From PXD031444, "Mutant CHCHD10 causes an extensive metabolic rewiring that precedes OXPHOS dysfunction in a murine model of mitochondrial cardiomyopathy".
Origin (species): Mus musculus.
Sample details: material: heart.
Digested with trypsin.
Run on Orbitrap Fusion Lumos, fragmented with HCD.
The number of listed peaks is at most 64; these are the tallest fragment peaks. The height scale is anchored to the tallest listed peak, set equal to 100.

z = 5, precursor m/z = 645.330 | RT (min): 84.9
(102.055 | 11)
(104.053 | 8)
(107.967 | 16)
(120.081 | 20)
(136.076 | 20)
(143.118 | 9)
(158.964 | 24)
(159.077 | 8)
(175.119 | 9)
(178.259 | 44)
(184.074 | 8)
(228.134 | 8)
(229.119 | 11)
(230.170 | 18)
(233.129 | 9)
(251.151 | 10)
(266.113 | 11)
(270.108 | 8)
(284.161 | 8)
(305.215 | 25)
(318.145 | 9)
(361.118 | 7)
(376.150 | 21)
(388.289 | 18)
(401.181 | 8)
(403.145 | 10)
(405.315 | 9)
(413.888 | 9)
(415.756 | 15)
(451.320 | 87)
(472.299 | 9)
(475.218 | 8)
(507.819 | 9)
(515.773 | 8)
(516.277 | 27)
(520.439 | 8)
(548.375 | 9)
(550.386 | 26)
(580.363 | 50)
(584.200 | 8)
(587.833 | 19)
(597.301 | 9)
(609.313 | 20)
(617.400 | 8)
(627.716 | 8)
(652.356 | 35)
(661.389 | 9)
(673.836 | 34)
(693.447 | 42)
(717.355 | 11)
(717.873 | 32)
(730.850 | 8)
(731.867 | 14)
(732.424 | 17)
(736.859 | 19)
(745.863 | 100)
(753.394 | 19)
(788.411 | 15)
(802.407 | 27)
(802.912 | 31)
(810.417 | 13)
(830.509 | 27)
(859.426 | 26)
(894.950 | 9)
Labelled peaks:
- y1 +K[TMTpro], 451.32
- y2 +E, 580.36
- y3 +L, 693.45
- y4 +H, 830.51
- y4^2+, 415.76
- y5^2+ +L, 472.30
- y6^2+ +A, 507.82
- y7^2+ +C[Carbamidomethyl], 587.83
- y8^2+ +E, 652.36
- y9^2+ +M, 717.87
- y10^2+ +A, 753.39
- y11^2+ +N, 810.42
- b6^2+, 516.28
- b7^2+ +W, 609.31
- b8^2+ +E, 673.84
- b9^2+ +S, 717.36
- b10^2+ +G, 745.86
- b11^2+ +L, 802.41
- b12^2+ +N, 859.43
- b13^2+ +A, 894.95
- b10-18^2+, 736.86
- a1, 405.32
- a3, 617.40
- int LN, 228.13
- int LH, 251.15
- int EC[Carbamidomethyl]A, 361.12
- imm(E), 102.06
- imm(M), 104.05
- cleaved tag, 305.22
- b11^2+ isotope, 802.91
Suggested sequence: K[TMTpro]PDRDDWESGLNAMEC[Carbamidomethyl]ALHLEK[TMTpro]
How sure: 95%
PTMs: a TMTpro tag on K1, carbamidomethylation on C16 and a TMTpro tag on K22
Chemical formula: C126[13C]14H222N34[15N]4O44S2
Calculated monoisotopic mass: 3221.6095 Da
Intensity explained: 63%
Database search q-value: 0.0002
From protein: Ferritin heavy chain (Fth1, P09528)
Protein's organism: Mus musculus
Measured neutral mass: 3221.614 Da
Order taken from the database: K1-D6